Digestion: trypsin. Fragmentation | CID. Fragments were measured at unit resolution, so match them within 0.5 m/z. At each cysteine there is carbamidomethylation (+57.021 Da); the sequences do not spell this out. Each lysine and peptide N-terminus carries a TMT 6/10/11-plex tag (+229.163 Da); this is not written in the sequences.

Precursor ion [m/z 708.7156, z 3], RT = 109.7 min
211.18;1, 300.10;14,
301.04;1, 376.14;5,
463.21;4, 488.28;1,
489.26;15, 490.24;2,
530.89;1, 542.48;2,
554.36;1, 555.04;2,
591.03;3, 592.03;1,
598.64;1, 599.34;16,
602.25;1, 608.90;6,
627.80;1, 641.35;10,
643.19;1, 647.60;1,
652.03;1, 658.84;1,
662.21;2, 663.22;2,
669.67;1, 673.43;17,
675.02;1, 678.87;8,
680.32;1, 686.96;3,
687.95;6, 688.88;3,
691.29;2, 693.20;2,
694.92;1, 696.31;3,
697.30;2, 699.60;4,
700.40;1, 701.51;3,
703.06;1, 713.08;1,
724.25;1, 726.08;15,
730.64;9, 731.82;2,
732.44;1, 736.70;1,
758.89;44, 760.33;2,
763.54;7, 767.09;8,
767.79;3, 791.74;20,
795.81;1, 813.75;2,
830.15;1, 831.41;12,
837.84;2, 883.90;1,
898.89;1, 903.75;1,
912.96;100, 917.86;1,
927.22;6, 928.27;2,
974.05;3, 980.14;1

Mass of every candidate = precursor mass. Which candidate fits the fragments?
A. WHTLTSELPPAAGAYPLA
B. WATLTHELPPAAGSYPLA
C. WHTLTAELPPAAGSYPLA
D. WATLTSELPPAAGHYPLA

The answer is A. For the b and y ions, the match counts are 16 for A, 9 for B, 8 for C and 7 for D.

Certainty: high, 99%
Assignments:
m/z 300.10: y3
m/z 463.21: y4
m/z 591.03: y6
m/z 592.03: y6 isotope
m/z 599.34: b8++
m/z 696.31: b10++
m/z 758.89: b12-H2O++ or b12-NH3++
m/z 767.09: b4 or b12++
m/z 831.41: b14++
m/z 912.96: b15++